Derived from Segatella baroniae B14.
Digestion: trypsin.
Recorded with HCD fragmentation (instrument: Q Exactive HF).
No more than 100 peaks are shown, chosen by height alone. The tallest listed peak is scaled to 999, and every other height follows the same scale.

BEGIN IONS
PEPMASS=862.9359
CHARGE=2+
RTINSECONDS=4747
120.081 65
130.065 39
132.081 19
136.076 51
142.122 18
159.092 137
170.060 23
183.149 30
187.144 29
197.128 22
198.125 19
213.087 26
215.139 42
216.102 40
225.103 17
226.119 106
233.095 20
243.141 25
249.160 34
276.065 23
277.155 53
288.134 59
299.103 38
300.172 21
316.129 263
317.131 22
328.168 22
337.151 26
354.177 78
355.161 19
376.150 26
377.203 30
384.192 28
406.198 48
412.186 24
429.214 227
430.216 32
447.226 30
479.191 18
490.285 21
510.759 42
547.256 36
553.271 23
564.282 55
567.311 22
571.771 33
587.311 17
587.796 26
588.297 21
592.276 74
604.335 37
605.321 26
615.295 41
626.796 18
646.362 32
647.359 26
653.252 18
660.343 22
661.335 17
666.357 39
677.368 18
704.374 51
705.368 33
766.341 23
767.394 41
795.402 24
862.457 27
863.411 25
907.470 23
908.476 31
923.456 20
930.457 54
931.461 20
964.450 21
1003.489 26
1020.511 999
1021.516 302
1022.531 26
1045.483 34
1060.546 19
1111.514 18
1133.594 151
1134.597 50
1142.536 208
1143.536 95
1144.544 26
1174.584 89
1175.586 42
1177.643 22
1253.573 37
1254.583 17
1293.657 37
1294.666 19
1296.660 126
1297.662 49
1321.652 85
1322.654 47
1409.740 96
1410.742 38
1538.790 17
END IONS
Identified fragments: y5 at 553.27, y6 at 666.36, y7 at 795.40, y8 at 923.46, y9 at 1020.51, y9²⁺ at 510.76, y10 at 1133.59, y11 at 1296.66, y12 at 1409.74, y13 at 1538.79, b2 at 316.13, b3 at 429.21, b4 at 592.28, b5 at 705.37, y9-NH3 at 1003.49, a2 at 288.13, a4 at 564.28, a5 at 677.37, internal PQ-CO at 198.13, internal PQ at 226.12, internal LY-CO at 249.16, internal LY at 277.16, internal PQE-H2O at 337.15, internal PQE at 355.16, internal ELY at 406.20, Y immonium at 136.08, W immonium at 159.09, b2 iso1 at 317.13, b3 iso1 at 430.22, y9 iso1 at 1021.52, y10 iso1 at 1134.60, y11 iso1 at 1297.66, y12 iso1 at 1410.74
Likeliest peptide: WELYIPQELAYGSR
Certainty: 99%
Not ruled out: nothing close
Modifications: none
Molecular formula: C81H117N19O23
Monoisotopic mass: 1723.8570 Da
Error: +0.2 ppm
Intensity explained: 59%
Cleavages seen: 9 of 13
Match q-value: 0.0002
Protein: Peptidyl-prolyl cis-trans isomerase (PBR_0550, D8DZT5)
Taxon: Segatella baroniae
Neutral mass: 1723.857 Da
Residues the ladder does not order: A10-R14
Probable second peptide in the scan: LTMTWPIAAVDHPSTANFPQQPDYYNLTEK (4+, m/z 862.92): b2 at 215.14, y3 at 377.20, b4 at 447.23, y4 at 490.29, y6 at 767.39, y7 at 930.46, y8 at 1045.48, y9 at 1142.54